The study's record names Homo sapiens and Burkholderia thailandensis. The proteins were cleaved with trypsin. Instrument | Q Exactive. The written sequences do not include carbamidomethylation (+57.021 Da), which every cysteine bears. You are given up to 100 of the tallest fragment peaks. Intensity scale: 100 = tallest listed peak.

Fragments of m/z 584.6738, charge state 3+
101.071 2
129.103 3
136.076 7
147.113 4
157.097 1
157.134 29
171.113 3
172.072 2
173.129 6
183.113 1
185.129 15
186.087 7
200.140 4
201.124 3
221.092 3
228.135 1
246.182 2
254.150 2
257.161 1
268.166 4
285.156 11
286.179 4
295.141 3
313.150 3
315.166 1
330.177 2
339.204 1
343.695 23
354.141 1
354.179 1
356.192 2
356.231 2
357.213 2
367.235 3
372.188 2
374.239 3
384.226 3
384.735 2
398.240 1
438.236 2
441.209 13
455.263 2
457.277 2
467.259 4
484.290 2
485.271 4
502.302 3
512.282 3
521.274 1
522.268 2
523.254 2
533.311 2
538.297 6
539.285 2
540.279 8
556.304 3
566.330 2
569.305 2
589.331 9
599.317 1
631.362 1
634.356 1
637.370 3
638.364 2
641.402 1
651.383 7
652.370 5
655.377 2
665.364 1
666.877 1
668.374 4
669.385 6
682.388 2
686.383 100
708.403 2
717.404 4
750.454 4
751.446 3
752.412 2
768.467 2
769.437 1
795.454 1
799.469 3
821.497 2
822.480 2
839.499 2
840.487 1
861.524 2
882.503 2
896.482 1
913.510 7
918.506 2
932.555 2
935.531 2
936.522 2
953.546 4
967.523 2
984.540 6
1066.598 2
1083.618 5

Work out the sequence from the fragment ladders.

The precursor sits at m/z 584.6738 with charge 3+, so the neutral mass is 1751.000 Da.

The y-ion series, read from the C-terminus, with a start of 19.018 (water plus a proton):
y1 147.113: +128.095 = K
y2 246.182: +99.069 = V
y3 374.239: +128.057 = Q
y4 502.302: +128.063 = Q
y5 589.331: +87.029 = S
y6 686.383: +97.052 = P
y7 799.469: +113.086 = L/I
y8 913.510: +114.041 = N
y9 984.540: +71.030 = A
y10 1083.618: +99.078 = V
Final y -> MH+: 668.39 = a gap that this step does not resolve

b series, N-terminal end first, starting from the mass of a proton (1.007):
b2 185.129: +184.122 = a gap consistent with A + L/I
b3 286.179: +101.050 = T
b 556.304: +270.125 = a gap consistent with N + R
b 669.385: +113.081 = L/I
b 768.467: +99.082 = V
b 839.499: +71.032 = A
b 953.546: +114.047 = N

Result: <184.122>T<270.125>LVANLPSQQVK, incomplete where a mass is shown. Any L could be I.

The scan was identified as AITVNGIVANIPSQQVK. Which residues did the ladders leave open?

AI accounts for the 184.122 gap (calc. 184.121).
VNG accounts for the 270.125 gap (calc. 270.133).
Calculated mass 1750.994 Da; observed 1751.000 Da.

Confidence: 99%
Matched peaks: 686.383 -> y6, 157.134 -> a2, 343.695 -> y6++, 185.129 -> b2, 441.209 -> internal-PSQQ, 285.156 -> internal-NGI, 589.331 -> y5, 540.279 -> internal-PSQQV, 651.383 -> b7-H2O, 913.510 -> y8, 186.087 -> internal-AN, 984.540 -> y9, 173.129 -> internal-TV-CO, 538.297 -> b6-H2O, 669.385 -> b7, 1083.618 -> y10, 652.370 -> b7-NH3, 147.113 -> y1, 268.166 -> b3-H2O, 750.454 -> b8-H2O, 485.271 -> y4-NH3, 286.179 -> b3, 200.140 -> internal-NI-CO, 668.374 -> y6-H2O, 953.546 -> b10, 374.239 -> y3, 201.124 -> internal-TV, 367.235 -> b4-H2O, 502.302 -> y4, 295.141 -> internal-PSQ-H2O, 799.469 -> y7, 313.150 -> internal-PSQ, 171.113 -> internal-GI, 384.226 -> internal-VNGI, 129.103 -> y1-H2O, 556.304 -> b6, 822.480 -> b9-NH3, 539.285 -> b6-NH3, 821.497 -> b9-H2O, 839.499 -> b9, 533.311 -> y10-H2O++, 172.072 -> internal-NG, 372.188 -> internal-TVNG, 768.467 -> b8, 935.531 -> b10-H2O, 356.231 -> y3-H2O, 1066.598 -> y10-NH3, 101.071 -> imm. Q, 967.523 -> y9-NH3, 356.192 -> internal-QQV, 357.213 -> y3-NH3, 936.522 -> b10-NH3, 246.182 -> y2, 484.290 -> y4-H2O, 183.113 -> internal-TV-H2O, 228.135 -> internal-NI, 641.402 -> a7, 315.166 -> internal-TVN, 398.240 -> internal-IVAN, 896.482 -> y8-NH3